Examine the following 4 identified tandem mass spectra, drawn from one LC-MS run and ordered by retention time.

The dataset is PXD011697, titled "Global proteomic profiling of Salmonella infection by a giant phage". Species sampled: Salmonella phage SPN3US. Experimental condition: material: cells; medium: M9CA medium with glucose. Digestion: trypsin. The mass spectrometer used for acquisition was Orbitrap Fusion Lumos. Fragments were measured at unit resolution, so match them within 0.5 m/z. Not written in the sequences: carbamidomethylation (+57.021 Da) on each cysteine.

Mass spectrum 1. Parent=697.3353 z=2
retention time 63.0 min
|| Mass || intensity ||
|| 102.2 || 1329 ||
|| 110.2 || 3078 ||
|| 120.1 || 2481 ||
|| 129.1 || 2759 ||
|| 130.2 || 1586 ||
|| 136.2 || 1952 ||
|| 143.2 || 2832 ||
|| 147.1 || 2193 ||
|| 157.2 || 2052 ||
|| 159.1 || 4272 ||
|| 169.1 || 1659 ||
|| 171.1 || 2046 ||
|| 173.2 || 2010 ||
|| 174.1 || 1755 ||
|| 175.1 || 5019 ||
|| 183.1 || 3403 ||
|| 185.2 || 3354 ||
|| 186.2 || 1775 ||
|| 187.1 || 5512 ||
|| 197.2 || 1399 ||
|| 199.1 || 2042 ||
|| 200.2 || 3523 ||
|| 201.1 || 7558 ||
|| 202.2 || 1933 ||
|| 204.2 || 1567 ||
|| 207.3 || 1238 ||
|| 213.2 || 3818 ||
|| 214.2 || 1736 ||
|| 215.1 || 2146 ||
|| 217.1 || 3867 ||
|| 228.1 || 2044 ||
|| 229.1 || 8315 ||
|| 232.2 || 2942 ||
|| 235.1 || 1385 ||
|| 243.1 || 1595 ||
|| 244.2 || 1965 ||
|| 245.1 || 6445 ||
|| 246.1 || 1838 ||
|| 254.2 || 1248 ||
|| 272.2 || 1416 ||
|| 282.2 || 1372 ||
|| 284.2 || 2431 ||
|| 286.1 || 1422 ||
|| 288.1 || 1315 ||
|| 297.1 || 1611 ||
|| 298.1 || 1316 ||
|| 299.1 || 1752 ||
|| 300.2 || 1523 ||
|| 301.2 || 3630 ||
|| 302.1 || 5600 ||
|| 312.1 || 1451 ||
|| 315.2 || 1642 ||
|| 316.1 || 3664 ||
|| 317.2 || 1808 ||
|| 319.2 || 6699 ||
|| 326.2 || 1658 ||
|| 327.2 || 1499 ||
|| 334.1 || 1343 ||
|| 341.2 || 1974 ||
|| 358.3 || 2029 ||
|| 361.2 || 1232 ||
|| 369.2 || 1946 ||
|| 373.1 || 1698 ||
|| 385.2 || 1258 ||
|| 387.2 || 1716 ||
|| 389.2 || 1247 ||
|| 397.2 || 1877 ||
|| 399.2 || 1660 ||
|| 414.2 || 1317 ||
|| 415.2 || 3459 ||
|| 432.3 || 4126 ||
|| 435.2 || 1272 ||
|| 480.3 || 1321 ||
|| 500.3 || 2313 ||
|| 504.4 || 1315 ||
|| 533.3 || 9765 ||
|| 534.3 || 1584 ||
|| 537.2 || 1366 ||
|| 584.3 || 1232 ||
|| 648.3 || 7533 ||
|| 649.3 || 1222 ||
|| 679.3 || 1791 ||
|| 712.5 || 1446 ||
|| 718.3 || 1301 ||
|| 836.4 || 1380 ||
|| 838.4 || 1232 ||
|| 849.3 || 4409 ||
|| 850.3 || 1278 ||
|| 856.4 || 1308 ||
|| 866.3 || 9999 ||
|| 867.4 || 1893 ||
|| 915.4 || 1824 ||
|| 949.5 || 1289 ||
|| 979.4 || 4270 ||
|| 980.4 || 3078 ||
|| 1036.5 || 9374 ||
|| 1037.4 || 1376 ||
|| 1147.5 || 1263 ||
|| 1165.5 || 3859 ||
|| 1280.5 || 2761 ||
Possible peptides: {"IDEGLW(+31.99)DTLSGR": "90%"}
Theoretical neutral mass: 1392.6521 Da
Intensity explained: 44%
Residues the ladder does not order: none
Peak assignments:
m/z 175.1: y1
m/z 201.1: a2
m/z 215.1: y2-17
m/z 229.1: b2
m/z 232.2: y2
m/z 302.1: y3-17
m/z 319.2: y3
m/z 358.3: b3
m/z 387.2: a4
m/z 397.2: b4-18
m/z 414.2: y4-18
m/z 415.2: b4
m/z 432.3: y4
m/z 500.3: a5
m/z 533.3: y5
m/z 534.3: y5 13C
m/z 648.3: y6
m/z 649.3: y6 13C
m/z 718.3: a6
m/z 866.3: y7
m/z 867.4: y7 13C
m/z 979.4: y8
m/z 980.4: y8 13C
m/z 1036.5: y9
m/z 1037.4: y9 13C
m/z 1147.5: y10-18
m/z 1165.5: y10
m/z 1280.5: y11

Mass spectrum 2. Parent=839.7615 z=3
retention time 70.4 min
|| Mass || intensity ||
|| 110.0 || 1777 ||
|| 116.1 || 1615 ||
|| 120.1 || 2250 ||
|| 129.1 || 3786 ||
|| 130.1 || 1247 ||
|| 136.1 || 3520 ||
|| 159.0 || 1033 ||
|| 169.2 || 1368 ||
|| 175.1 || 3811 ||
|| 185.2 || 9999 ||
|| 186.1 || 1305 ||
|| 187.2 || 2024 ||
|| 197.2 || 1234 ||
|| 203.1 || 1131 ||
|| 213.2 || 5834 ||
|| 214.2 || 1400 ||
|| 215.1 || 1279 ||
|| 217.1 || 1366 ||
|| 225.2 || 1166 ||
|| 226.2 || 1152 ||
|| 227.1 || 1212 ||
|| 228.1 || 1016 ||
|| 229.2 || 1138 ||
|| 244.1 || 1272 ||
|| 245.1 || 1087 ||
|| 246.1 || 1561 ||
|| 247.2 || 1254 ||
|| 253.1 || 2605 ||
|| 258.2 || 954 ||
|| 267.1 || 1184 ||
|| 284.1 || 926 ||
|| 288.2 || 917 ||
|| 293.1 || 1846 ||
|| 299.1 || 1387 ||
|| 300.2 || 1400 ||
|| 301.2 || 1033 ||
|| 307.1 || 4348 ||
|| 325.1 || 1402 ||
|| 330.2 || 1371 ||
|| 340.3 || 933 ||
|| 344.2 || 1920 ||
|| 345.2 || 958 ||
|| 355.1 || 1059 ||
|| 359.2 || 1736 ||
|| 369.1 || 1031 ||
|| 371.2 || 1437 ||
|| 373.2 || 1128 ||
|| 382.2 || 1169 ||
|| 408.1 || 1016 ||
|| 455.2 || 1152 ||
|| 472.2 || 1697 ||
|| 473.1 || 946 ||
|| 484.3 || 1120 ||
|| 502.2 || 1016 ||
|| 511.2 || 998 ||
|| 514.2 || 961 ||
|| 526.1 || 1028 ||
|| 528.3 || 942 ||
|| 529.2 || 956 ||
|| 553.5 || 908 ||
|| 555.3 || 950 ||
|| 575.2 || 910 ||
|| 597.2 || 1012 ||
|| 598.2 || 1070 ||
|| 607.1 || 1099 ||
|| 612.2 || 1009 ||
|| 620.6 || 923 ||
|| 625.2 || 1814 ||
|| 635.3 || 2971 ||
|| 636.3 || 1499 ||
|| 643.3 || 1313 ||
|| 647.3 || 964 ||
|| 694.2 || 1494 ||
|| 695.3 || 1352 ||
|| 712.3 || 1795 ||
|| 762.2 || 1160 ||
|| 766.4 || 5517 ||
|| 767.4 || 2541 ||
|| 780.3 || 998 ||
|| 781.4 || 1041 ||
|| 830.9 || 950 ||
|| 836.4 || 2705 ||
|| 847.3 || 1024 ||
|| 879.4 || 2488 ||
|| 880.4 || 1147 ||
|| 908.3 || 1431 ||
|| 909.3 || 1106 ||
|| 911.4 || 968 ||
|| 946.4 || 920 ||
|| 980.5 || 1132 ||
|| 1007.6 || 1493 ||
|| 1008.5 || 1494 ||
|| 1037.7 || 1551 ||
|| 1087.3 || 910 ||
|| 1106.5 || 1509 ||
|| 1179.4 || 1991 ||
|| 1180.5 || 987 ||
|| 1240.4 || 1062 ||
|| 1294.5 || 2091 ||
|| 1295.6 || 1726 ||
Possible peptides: {"VIMVDHEGNKVDGDQIMYIIAR at M+1": "98%"}
Theoretical neutral mass: 2515.2563 Da
Intensity explained: 38%
Residues the ladder does not order: V1-I2, E7-V11, G13-D14
Peak assignments:
m/z 110.0: imm(H)
m/z 136.1: imm(Y)
m/z 175.1: y1
m/z 185.2: a2
m/z 213.2: b2
m/z 246.1: y2
m/z 344.2: b3
m/z 359.2: y3
m/z 472.2: y4
m/z 635.3: y5
m/z 636.3: y5 13C
m/z 766.4: y6
m/z 767.4: y6 13C
m/z 879.4: y7
m/z 880.4: y7 13C
m/z 911.4: y16(2+)
m/z 980.5: y17(2+)
m/z 1007.6: y8
m/z 1037.7: y18(2+)
m/z 1106.5: b10-17
m/z 1179.4: y10
m/z 1180.5: y10 13C
m/z 1294.5: y11
m/z 1295.6: y11 13C

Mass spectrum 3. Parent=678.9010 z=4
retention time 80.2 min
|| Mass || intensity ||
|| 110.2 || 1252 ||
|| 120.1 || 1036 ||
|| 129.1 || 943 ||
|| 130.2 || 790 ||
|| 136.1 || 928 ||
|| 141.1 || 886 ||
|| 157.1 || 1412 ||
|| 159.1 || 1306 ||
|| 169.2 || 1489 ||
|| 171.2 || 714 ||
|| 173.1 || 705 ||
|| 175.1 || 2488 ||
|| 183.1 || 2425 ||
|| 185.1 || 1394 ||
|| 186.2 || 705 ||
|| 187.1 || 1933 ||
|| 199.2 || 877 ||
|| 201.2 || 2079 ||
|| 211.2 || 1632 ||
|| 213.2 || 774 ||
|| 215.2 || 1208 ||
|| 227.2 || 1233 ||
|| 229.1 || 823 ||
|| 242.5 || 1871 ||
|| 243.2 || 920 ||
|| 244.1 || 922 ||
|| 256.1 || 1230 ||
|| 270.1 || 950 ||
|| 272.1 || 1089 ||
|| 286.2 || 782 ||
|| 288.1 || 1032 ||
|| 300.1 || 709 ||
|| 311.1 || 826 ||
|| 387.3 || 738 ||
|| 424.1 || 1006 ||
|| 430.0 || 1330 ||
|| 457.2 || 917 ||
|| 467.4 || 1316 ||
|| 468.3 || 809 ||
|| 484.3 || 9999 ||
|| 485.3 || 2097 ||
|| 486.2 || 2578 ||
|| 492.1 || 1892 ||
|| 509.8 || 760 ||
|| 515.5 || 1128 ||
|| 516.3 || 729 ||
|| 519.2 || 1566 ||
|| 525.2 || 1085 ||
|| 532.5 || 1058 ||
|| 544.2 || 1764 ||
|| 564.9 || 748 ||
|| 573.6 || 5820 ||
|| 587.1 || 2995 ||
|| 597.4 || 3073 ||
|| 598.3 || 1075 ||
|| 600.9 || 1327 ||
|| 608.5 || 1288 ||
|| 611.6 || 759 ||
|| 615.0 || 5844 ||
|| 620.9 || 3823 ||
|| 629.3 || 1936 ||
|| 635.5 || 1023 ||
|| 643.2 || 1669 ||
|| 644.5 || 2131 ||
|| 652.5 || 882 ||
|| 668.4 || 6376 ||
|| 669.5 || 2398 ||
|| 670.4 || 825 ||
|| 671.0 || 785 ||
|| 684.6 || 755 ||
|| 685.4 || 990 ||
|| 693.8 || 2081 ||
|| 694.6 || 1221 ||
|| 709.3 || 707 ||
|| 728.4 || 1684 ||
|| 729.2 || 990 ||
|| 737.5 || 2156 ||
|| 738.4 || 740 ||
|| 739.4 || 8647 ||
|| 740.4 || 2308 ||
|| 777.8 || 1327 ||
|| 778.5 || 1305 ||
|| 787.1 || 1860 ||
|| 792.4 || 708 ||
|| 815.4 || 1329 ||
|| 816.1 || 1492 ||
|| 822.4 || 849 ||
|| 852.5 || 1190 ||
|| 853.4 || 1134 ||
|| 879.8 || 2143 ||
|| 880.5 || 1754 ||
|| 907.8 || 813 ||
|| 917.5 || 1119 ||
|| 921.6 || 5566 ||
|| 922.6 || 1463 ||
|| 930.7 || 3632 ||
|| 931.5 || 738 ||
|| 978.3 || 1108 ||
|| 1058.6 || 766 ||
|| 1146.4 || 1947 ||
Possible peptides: {"RPLKPGGIMLHSVSVGETLAAIPLVR at M+1": "99%"}
Theoretical neutral mass: 2710.5680 Da
Intensity explained: 41%
Residues the ladder does not order: R1-L10, E17-T18, L24-V25
Peak assignments:
m/z 110.2: imm(H)
m/z 157.1: y1-18
m/z 175.1: y1
m/z 256.1: y2-18
m/z 387.3: y3
m/z 484.3: y4
m/z 485.3: y4 13C
m/z 532.5: b10(2+)
m/z 597.4: y5
m/z 598.3: y5 13C
m/z 600.9: b11(2+)
m/z 620.9: b18(3+)
m/z 644.5: b12(2+)
m/z 668.4: y6
m/z 669.5: y6 13C
m/z 693.8: b13(2+)
m/z 737.5: b14(2+)
m/z 739.4: y7
m/z 740.4: y7 13C
m/z 787.1: b15(2+)
m/z 815.4: b16(2+)
m/z 852.5: y8
m/z 921.6: b18-18(2+)
m/z 930.7: b18(2+)
m/z 1058.6: b21(2+)

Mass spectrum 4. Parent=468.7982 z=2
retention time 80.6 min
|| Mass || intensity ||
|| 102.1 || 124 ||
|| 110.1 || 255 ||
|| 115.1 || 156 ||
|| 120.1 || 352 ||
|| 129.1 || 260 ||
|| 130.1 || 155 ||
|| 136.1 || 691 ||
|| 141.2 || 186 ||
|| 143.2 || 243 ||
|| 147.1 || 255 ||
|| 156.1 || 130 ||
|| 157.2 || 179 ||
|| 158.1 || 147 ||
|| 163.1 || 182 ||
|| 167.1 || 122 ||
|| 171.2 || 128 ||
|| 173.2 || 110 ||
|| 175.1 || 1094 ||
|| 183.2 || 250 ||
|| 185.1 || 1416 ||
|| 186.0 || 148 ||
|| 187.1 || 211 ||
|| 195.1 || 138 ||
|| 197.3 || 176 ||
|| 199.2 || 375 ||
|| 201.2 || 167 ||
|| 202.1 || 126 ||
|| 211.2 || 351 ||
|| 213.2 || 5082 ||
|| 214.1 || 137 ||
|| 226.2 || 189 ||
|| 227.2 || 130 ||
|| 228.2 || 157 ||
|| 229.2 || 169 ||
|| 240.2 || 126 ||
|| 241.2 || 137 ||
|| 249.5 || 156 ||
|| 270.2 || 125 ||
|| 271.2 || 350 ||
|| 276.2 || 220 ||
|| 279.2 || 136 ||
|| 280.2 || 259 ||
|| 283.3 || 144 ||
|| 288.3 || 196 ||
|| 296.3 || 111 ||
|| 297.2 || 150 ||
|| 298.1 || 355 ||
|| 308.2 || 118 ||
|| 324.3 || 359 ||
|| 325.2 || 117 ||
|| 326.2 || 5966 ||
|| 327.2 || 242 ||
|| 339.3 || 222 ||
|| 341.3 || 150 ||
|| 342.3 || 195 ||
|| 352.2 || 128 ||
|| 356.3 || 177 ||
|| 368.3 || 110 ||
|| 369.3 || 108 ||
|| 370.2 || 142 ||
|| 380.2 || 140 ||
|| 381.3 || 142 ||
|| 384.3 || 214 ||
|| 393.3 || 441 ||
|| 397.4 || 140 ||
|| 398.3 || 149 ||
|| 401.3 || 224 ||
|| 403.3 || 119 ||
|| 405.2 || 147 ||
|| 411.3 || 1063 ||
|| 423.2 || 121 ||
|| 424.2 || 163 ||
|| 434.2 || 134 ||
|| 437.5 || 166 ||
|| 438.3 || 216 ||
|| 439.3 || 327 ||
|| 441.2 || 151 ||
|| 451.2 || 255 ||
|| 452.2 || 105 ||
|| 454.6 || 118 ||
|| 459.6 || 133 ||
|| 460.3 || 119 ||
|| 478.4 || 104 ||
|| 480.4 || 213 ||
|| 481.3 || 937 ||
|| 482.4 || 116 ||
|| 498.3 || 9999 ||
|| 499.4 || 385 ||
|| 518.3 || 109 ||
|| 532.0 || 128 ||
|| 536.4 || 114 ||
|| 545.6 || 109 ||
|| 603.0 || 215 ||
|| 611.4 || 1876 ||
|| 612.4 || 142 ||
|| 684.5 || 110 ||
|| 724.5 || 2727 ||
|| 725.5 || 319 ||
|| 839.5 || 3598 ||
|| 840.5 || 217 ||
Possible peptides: {"PDLIPLLR": "99%"}
Theoretical neutral mass: 935.5804 Da
Intensity explained: 72%
Residues the ladder does not order: none
Peak assignments:
m/z 175.1: y1
m/z 185.1: a2
m/z 213.2: b2
m/z 271.2: y2-17
m/z 298.1: a3
m/z 326.2: b3
m/z 384.3: y3-17
m/z 401.3: y3
m/z 411.3: y7-18(2+) or a4
m/z 439.3: b4
m/z 480.4: y4-18
m/z 481.3: y4-17
m/z 482.4: y4-17 13C
m/z 498.3: y4
m/z 499.4: y4 13C
m/z 611.4: y5
m/z 612.4: y5 13C
m/z 724.5: y6
m/z 725.5: y6 13C
m/z 839.5: y7
m/z 840.5: y7 13C